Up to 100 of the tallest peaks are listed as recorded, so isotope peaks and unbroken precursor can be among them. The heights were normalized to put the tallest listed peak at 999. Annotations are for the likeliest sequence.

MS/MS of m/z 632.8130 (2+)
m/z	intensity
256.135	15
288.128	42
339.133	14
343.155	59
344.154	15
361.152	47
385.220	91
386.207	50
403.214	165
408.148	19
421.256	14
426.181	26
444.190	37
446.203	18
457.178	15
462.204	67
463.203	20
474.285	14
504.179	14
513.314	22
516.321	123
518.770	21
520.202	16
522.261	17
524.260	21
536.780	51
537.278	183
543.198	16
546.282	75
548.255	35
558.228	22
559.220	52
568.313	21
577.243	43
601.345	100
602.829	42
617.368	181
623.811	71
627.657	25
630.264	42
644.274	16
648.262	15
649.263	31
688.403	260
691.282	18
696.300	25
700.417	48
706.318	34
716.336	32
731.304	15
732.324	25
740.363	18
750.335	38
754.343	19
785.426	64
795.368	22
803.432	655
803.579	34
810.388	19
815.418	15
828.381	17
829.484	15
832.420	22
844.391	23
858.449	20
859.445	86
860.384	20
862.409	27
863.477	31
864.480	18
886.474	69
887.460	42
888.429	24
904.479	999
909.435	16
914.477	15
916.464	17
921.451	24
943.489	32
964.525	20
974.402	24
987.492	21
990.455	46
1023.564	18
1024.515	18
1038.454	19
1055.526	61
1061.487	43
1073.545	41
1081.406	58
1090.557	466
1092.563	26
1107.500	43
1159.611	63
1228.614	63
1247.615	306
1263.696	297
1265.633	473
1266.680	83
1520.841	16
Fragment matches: 516.321 = y4; 617.368 = y5; 688.403 = y6; 803.432 = y7; 904.479 = y8; 1090.557 = y9; 361.152 = b3; 462.204 = b4; 648.262 = b6; 862.409 = b8; 990.455 = b9; 385.220 = y3-H2O; 386.207 = y3-NH3; 785.426 = y7-H2O; 886.474 = y8-H2O; 887.460 = y8-NH3; 1073.545 = y9-NH3; 536.780 = y9-H2O²⁺; 537.278 = y9-NH3²⁺; 444.190 = b4-H2O; 559.220 = b5-H2O; 630.264 = b6-H2O; 731.304 = b7-H2O; 844.391 = b8-H2O; 623.811 = precursor-H2O²⁺; 463.203 = b4 M+1
Putative peptide: SSWTDATLQQK, 0.99
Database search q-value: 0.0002 | Measured neutral mass: 1263.611 Da | Peptide ends: one end was not made by the enzyme

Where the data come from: Species: Phytophthora nicotianae. Recorded for this sample: material: zoospore flagella membrane fraction; time: zoospore stage; medium: V8 liquid medium, then 2% water agar for 7 days, zoospores released in water; extract: membrane-enriched (Mem-PER), SDS-PAGE gel band in-gel tryptic digest. The protease here was trypsin. Tandem mass spectra were obtained on timsTOF Pro.